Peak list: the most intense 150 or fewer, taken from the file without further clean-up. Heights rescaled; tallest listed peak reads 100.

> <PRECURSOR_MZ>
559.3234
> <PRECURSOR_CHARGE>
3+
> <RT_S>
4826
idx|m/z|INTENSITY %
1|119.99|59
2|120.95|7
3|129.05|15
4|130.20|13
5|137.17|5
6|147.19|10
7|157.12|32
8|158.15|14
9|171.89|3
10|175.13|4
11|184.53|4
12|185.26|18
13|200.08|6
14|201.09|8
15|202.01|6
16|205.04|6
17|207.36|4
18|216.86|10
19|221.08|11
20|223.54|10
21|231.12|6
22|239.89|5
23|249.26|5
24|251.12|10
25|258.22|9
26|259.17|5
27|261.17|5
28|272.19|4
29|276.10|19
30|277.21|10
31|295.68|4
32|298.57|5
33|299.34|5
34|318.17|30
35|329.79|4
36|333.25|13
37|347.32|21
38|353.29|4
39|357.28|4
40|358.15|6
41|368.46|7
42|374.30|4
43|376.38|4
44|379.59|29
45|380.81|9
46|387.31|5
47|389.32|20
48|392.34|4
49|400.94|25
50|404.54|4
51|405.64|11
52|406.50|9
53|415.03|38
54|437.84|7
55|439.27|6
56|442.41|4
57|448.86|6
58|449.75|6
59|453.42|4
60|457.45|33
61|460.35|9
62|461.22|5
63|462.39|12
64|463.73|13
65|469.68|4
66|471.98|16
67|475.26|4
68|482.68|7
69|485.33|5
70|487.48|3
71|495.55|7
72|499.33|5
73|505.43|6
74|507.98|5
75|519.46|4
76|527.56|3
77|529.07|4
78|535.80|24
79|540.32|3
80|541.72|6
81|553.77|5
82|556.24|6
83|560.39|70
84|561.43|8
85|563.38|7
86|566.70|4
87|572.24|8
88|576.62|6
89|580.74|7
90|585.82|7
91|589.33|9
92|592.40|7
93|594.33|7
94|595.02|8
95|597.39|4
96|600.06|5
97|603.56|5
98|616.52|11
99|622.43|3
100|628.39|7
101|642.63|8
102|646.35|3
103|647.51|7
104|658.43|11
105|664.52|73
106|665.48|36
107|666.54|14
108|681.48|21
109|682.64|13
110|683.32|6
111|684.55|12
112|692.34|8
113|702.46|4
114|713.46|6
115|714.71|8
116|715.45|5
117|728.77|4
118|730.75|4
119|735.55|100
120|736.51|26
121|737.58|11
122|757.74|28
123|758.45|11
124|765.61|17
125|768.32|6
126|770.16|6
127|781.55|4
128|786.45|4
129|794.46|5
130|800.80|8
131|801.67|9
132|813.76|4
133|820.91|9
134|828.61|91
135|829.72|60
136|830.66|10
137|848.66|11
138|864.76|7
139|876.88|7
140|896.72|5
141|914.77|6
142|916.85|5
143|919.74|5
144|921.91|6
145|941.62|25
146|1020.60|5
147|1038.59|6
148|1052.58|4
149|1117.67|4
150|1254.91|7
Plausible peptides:
  FTLRAPAALAGFIAEK (confidence 99%)
Chemical formula: C79H126N20O20
Calculated monoisotopic mass: 1674.9457 Da
Intensity explained: 30%
Bonds covered: 8 of 15
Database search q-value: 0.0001
Fragment ions:
ion	m/z
y1+	147.19
y3+	347.32
y4+	460.35
y6+	664.52
y7+	735.55
y8+	848.66
y9+	919.74
b2+	249.26
b7++	379.59
b8+	828.61
b8++	415.03
b9+	941.62
y2-H2O+	258.22
y4-H2O+	442.41
b9-H2O++	462.39
y7+ 13C	736.51
b8+ 13C	829.72

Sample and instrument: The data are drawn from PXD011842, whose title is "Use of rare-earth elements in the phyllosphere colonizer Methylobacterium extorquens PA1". This one is from Methylorubrum extorquens PA1. The sample: strain: PA1; material: bacterial cells. Enzymatic digestion was performed using trypsin. Fragment spectra were generated by HCD and measured on Orbitrap Fusion. The fragment scans are low resolution (about ±0.5 m/z).